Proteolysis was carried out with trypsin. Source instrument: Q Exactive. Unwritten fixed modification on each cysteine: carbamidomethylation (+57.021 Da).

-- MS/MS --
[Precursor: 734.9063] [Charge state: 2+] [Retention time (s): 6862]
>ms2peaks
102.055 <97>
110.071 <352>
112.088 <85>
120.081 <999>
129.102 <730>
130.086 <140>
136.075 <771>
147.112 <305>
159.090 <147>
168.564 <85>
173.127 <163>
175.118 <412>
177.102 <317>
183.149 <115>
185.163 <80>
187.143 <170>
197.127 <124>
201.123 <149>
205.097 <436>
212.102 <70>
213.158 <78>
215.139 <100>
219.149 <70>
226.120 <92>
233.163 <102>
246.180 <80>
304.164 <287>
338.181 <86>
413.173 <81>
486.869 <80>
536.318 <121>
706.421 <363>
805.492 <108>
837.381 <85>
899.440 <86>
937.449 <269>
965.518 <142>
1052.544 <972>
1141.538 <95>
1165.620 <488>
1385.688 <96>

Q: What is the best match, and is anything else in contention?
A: GFVISCVGIVVYR - confident, 99%

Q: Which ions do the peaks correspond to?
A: 112.088 [Imm-R-NH3], 120.081 [Imm-F], 136.075 [Imm-Y], 173.127 [internal-IS-CO], 175.118 [y1+], 177.102 [a2+], 185.163 [internal-VI-CO], 201.123 [internal-IS], 205.097 [b2+], 213.158 [internal-VI], 304.164 [b3+], 338.181 [y2+], 536.318 [y4+], 706.421 [y6+], 805.492 [y7+], 965.518 [y8+], 1052.544 [y9+], 1165.620 [y10+]

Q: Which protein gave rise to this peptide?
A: ADP/ATP translocase (MEDL_43957, A0A8S3TBB4), residues 200 to 212.

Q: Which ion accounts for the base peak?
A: The peak at m/z 120.081 comes from Imm-F, that is, the immonium ion of phenylalanine.

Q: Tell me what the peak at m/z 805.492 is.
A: For m/z 805.492, the assignment is y7+: the last 7 residues (VGIVVYR), charge 1+.